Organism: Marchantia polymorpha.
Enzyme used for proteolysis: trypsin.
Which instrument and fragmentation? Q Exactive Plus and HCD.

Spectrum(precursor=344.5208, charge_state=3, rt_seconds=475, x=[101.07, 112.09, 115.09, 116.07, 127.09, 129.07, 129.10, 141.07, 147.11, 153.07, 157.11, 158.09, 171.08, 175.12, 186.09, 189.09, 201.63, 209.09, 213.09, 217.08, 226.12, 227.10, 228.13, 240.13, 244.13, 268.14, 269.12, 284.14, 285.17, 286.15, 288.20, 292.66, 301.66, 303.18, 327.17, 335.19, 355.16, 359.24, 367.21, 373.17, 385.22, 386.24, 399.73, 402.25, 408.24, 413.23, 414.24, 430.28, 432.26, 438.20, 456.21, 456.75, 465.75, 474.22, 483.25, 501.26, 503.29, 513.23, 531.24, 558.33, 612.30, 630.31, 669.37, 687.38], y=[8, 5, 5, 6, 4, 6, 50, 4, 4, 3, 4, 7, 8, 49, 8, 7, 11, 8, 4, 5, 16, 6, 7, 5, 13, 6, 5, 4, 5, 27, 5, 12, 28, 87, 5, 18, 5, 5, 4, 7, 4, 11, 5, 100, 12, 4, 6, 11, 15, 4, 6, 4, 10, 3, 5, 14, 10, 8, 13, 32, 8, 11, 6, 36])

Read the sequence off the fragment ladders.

The precursor at m/z 344.5208, charge 3+, has a neutral mass of 1030.541 Da.

y series (read from the C-terminus; start 19.018, water plus a proton):
y1 175.12: +156.10 = R
y2 303.18: +128.06 = Q
y3 402.25: +99.07 = V
y5 558.33: +156.08 = a gap, perhaps G + V
y6 687.38: +129.05 = E
What remains between the final y ion and the whole peptide (MH+)? 344.17 = a gap, not read here

Reading from the N-terminal end, the b series starts at a proton (1.007):
b2 217.08: +216.07 = a gap, perhaps D + T, or E + S
b4 474.22: +257.14 = a gap, perhaps E + K, or R + T
b5 531.24: +57.02 = G
b6 630.31: +99.07 = V
From the end of the b ladder to the whole peptide (MH+, less water): 383.23 = a gap, not read here

Given the precursor mass, the b ion at 217.08 and the y ion at 687.38 break bonds that are 128.10 apart: K

That gives [gap 216.07]KEGVVQR; these steps do not settle the rest.

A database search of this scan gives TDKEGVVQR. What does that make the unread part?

Gap 216.07 -> TD (216.075)
Its calculated mass is 1030.541 Da, and the precursor gives 1030.541.

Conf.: secure, 99%
Labelled peaks:
ion	m/z
y3	402.25
y2	303.18
y1	175.12
y6	687.38
y5	558.33
y2-NH3	286.15
y6-H2O^2+	335.19
int DK	244.13
b5	531.24
y7^2+	408.24
y3^2+	201.63
b6	630.31
y8^2+	465.75
b5-H2O	513.23
imm Q	101.07
b6-H2O	612.30
int DKE	373.17
int VQ	228.13
y1-NH3	158.09
a2	189.09
y6-H2O	669.37
b4-H2O	456.21
int KEGV	414.24
b2	217.08
imm R-NH3	112.09
b3-H2O	327.17
y2-H2O	285.17
y7-NH3^2+	399.73
int DKE-H2O	355.16
y8-H2O^2+	456.75
y3-NH3	385.22
y1-H2O	157.11
b4	474.22